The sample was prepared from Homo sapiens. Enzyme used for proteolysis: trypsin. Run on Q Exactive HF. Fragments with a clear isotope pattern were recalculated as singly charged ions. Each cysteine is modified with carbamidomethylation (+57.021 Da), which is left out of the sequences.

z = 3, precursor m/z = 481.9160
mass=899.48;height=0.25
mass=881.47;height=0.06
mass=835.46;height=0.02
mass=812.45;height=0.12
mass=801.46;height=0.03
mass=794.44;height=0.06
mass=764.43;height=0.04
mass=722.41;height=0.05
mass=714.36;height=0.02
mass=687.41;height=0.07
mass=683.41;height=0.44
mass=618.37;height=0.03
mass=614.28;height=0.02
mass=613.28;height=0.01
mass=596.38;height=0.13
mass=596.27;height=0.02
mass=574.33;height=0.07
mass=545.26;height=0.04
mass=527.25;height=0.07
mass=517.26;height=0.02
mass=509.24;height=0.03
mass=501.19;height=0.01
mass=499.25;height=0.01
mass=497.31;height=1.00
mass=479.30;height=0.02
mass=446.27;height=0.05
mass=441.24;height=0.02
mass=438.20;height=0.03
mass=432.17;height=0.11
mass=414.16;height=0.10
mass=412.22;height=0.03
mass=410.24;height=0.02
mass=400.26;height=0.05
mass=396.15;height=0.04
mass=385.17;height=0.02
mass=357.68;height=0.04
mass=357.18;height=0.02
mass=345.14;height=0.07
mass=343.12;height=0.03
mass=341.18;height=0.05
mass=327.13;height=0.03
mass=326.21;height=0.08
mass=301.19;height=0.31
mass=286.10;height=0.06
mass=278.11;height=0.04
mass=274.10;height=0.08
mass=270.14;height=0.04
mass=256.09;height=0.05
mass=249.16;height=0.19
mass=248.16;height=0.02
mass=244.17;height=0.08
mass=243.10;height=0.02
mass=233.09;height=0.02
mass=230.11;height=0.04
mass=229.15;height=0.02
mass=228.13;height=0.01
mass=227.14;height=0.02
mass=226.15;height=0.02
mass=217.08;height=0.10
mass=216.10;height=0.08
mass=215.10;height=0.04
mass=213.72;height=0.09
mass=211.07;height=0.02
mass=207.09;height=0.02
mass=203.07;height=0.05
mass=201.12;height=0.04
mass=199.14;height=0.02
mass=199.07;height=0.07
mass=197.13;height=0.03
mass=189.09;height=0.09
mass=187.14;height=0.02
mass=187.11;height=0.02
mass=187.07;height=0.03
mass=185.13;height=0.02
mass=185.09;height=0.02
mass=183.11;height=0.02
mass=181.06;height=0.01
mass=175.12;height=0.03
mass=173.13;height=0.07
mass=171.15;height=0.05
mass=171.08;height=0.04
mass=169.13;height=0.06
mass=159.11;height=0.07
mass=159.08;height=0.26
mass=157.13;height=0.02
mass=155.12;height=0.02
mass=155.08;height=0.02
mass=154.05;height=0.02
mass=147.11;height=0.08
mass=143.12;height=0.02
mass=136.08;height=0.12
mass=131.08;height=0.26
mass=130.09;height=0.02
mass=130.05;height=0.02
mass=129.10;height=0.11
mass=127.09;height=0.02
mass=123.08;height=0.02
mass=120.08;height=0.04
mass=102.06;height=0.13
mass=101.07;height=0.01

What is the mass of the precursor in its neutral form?
1442.726 Da, from (m/z − 1.00728) × 3.

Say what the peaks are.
[(102.06, "imm. E"), (127.09, "GP-CO internal"), (129.10, "y1-H2O"), (130.09, "y1-NH3"), (131.08, "a2"), (147.11, "y1"), (155.08, "GP internal"), (159.08, "b2"), (159.11, "SV-CO internal"), (169.13, "VP-CO internal"), (173.13, "SI-CO internal"), (183.11, "SI-H2O internal"), (187.07, "AD internal"), (187.11, "SV internal"), (189.09, "SE-CO internal"), (197.13, "VP internal"), (199.07, "SE-H2O internal"), (201.12, "SI internal"), (203.07, "DS internal"), (217.08, "SE internal"), (226.15, "y2-H2O"), (227.14, "y2-NH3"), (230.11, "b3"), (244.17, "y2"), (249.16, "y5++"), (256.09, "ADS-H2O internal"), (274.10, "ADS internal"), (301.19, "y3"), (327.13, "b4-H2O"), (345.14, "b4"), (400.26, "y4"), (414.16, "b5-H2O"), (432.17, "b5"), (441.24, "y9-H2O++"), (497.31, "y5"), (517.26, "a6"), (527.25, "b6-H2O"), (545.26, "b6"), (596.38, "y6"), (614.28, "b7-H2O"), (683.41, "y7"), (794.44, "y8-H2O"), (812.45, "y8"), (881.47, "y9-H2O"), (899.48, "y9")]

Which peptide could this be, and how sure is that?
SAADSISESVPVGPK
Match probability: 99%

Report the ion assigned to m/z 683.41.
Ion: y7. m/z: 683.41. Corresponds to the last 7 residues (SVPVGPK), charge 1+.